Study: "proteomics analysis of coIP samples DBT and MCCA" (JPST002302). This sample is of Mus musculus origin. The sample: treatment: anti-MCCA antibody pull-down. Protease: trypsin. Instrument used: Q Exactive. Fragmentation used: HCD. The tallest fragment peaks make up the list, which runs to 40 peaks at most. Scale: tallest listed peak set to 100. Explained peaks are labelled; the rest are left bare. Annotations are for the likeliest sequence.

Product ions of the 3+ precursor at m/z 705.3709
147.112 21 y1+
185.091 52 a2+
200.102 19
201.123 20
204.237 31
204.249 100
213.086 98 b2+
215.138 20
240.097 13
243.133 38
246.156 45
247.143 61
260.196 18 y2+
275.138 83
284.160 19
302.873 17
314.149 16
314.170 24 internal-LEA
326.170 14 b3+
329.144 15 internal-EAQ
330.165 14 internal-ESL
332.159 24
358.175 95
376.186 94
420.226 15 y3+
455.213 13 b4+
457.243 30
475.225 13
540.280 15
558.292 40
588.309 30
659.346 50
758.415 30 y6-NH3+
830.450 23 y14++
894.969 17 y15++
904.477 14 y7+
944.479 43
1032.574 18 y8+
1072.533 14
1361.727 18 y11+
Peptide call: (+26.02)-ADLEAQVESLKEELLC(+57.02)LK (confidence 85%)
Theoretical neutral mass: 2113.0977 Da; Precursor error: -3.2 ppm; Share of listed intensity explained: 30%; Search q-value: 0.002; Observed mass: 2113.091 Da; Stretches of unproven order: A1-D2, A5-V7, E8-L10, E12-L15